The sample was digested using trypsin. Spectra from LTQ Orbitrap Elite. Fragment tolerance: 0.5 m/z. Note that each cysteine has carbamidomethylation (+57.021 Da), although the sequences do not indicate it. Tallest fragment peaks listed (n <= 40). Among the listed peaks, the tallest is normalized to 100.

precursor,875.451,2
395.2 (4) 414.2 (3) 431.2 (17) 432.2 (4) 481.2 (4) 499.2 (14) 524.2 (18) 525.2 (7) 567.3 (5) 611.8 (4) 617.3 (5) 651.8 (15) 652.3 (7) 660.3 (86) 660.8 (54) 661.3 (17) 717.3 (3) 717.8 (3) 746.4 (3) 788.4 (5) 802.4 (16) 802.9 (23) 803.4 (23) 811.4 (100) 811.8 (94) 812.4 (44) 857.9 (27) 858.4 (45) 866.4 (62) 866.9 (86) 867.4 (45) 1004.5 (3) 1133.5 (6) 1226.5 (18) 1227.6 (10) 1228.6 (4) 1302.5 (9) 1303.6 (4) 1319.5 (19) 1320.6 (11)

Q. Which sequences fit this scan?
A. RTHEPIRNEADNGLK
Reliability: 99%

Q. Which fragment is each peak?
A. 660.3: b11(2+) | 866.9: p-H2O(2+) | 1319.5: b11 | 1226.5: y11 | 524.2: b4 | 431.2: y4 | 802.4: b14(2+) | 1320.6: b11 iso1 | 1227.6: y11 iso1 | 1302.5: b11-NH3 | 525.2: b4 iso1 | 1133.5: b9 | 788.4: y14-H2O(2+) | 567.3: b9(2+) | 617.3: y6 | 432.2: y4 iso1 | 395.2: b3 | 1303.6: b11-NH3 iso1 | 414.2: y4-NH3 | 746.4: y7 | 717.3: b6-NH3 | 1004.5: b8